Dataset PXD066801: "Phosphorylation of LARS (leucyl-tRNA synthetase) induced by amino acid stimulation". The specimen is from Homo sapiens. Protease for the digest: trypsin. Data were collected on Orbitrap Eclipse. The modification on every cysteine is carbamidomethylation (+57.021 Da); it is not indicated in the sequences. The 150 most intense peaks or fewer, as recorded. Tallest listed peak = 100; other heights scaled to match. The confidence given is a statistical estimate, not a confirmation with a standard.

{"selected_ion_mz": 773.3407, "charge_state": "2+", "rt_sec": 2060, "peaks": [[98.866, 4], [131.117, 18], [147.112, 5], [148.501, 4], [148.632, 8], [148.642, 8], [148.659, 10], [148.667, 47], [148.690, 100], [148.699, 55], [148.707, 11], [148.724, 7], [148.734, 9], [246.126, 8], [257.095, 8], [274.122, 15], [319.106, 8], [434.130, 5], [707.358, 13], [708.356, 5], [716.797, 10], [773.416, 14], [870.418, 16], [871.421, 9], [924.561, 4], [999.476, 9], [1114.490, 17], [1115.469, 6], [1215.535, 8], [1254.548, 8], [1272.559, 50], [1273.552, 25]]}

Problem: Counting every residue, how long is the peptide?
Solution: The peptide is 14 residues long.

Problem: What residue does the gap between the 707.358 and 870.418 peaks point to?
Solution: Spacing 163.060 -> tyrosine (Y), residue mass 163.063.

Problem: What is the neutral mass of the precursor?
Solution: The calculation (m/z − 1.00728) × 2 returns 1544.667 Da.

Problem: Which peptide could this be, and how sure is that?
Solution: LCGTDEYGTATETK
Confidence: confident

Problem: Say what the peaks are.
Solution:
147.112  y(1)
707.358  y(7)
870.418  y(8)
1114.490  y(10)
1215.535  y(11)
1272.559  y(12)
716.797  y(13)^2
274.122  b(2)
1254.548  y(12)-H2O
246.126  a(2)
319.106  internal CGT
434.130  internal CGTD
708.356  y(7) 13C
871.421  y(8) 13C
1273.552  y(12) 13C

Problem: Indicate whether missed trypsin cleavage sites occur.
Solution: Zero missed sites.

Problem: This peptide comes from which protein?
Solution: Methionine--tRNA ligase, cytoplasmic (MARS1, P56192), residues 308 to 321.